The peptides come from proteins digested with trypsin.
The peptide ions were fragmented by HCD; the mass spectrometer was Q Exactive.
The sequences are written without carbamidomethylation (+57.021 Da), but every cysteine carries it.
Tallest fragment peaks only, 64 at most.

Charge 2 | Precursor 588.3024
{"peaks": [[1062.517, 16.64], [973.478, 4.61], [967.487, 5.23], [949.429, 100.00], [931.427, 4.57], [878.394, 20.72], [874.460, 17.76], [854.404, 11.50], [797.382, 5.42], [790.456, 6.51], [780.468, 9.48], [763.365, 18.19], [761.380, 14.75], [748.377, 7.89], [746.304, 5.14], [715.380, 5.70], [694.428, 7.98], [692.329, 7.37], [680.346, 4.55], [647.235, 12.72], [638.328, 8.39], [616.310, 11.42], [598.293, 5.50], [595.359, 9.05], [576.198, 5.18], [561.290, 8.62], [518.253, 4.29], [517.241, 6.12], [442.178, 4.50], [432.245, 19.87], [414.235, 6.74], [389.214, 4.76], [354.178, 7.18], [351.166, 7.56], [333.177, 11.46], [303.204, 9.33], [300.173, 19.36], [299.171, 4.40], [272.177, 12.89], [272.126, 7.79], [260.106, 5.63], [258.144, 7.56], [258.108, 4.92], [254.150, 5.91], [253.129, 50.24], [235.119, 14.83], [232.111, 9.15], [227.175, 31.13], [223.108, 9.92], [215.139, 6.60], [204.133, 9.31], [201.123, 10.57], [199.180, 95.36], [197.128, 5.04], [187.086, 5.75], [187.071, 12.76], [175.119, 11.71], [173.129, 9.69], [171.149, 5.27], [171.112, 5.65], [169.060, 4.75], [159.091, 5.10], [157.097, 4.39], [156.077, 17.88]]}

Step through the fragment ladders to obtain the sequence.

Precursor neutral mass is 1174.590 Da (m/z 588.3024, charge state 2+).

y ladder, starting at 19.018 for water plus a proton, read from the C-terminus:
y2 204.133: +185.115 = a mass that would fit G + K
y3 303.204: +99.071 = V
y4 432.245: +129.041 = E
y5 561.290: +129.045 = E
y6 692.329: +131.039 = M
y7 763.365: +71.036 = A
y8 878.394: +115.029 = D
y9 949.429: +71.035 = A
y10 1062.517: +113.088 = L/I
Mass difference, last y ion to MH+: 113.08 = L/I

These steps get as far as LLADAMEEV<185.115>, leaving the gaps open. Any L could be I.

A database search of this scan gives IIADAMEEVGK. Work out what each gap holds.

The gap of 185.115 is GK, calculated 185.116.
The whole peptide comes to 1174.590 Da, against 1174.590 measured.

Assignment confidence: 0.99
Interpreted peaks: 157.097 is int. VG, 187.071 is int. AD, 199.180 is a2+, 204.133 is y2+, 227.175 is b2+, 258.108 is int. ADA, 303.204 is y3+, 414.235 is y4-H2O+, 432.245 is y4+, 561.290 is y5+, 692.329 is y6+, 763.365 is y7+, 878.394 is y8+, 931.427 is y9-H2O+, 949.429 is y9+, 1062.517 is y10+